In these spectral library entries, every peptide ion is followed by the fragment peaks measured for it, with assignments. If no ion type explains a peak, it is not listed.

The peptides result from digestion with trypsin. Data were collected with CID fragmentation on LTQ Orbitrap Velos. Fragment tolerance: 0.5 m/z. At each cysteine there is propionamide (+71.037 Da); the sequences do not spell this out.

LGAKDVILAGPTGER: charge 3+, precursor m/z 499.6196
(280.10,286) = y5²⁺;(308.67,217) = y6²⁺;(344.13,264) = y7²⁺ or y3-NH3
(400.77,260) = y8²⁺;(405.81,420) = b8²⁺;(441.33,999) = b9²⁺
(460.89,94) = b10-H2O²⁺;(462.15,122) = y4;(469.68,871) = b10²⁺
(485.28,83) = b5;(559.26,823) = y5;(560.13,172) = y5+i
(568.79,74) = b12²⁺;(598.25,170) = y6-H2O;(616.27,943) = y6
(617.32,96) = y6+i;(687.34,418) = y7;(697.41,364) = b7
(698.36,72) = b7+i;(810.48,278) = b8;(881.54,113) = b9
(938.63,158) = b10
How sure: confident, 99%

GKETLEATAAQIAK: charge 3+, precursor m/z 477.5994
(351.65,146) = y7²⁺;(387.24,130) = y8²⁺;(415.80,252) = b8²⁺
(442.32,374) = b9-H2O²⁺ or y4-NH3;(451.28,999) = b9²⁺;(459.27,431) = y4
(508.32,117) = y10²⁺;(530.37,470) = y5;(601.41,312) = y6
(607.41,97) = b12²⁺;(623.39,118) = y12²⁺;(643.02,223) = b13²⁺
(658.33,113) = b6;(702.46,90) = y7
How sure: confident, 99%